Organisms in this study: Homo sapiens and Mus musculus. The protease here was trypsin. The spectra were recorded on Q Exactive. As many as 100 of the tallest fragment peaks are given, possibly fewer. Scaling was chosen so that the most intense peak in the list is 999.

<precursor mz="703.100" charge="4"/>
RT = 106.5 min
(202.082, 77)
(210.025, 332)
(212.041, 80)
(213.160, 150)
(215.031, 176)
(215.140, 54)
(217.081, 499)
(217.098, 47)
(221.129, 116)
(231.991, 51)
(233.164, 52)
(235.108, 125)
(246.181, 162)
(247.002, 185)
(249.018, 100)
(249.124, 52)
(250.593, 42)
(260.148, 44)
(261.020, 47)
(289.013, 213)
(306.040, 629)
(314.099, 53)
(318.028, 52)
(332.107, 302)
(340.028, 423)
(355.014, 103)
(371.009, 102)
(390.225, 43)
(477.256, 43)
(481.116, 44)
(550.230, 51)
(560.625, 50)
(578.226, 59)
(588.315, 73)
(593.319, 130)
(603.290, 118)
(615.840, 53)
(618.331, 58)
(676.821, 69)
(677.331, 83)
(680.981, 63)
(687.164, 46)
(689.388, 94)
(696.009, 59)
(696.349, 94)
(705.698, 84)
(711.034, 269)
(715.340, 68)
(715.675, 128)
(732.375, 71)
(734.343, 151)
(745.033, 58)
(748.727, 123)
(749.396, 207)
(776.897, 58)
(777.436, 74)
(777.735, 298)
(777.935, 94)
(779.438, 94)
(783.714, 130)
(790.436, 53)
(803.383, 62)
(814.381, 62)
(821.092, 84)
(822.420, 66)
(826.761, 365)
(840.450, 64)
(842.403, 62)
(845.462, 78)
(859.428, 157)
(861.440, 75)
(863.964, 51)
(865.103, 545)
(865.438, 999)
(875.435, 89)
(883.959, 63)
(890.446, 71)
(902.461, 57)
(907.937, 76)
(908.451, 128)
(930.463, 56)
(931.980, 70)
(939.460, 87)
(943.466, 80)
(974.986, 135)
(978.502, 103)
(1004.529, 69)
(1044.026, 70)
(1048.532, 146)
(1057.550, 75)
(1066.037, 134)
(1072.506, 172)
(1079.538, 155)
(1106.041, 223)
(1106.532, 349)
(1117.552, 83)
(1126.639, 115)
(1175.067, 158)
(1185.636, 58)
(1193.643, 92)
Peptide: SEDFSLPAYMDRRDHPLPEVAHVK
Match confidence: 0.90
Modifications: none
Molecular formula: C124H189N35O38S
Matched intensity: 32%
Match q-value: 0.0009
Source protein: Cytochrome c oxidase subunit 4 isoform 1, mitochondrial (COX4I1, P13073)
Residues: 30-53
Precursor neutral mass: 2808.371 Da
Residues the ladder does not order: S1-E2, P7-D11, R12-D14, H15-L17, P18-H22, V23-K24
Interpreted peaks: 217.081 (b2+), 246.181 (y2+), 314.099 (b3-H2O+), 332.107 (b3+), 390.225 (y7++), 578.226 (internal-PAYMD), 711.034 (y18+++), 748.727 (y19+++), 777.436 (y13++), 777.735 (y20+++), 777.935 (y13++ isotope), 779.438 (y7+), 826.761 (y21+++), 865.103 (y22+++), 865.438 (y22+++ isotope), 1066.037 (y18++), 1126.639 (y10+)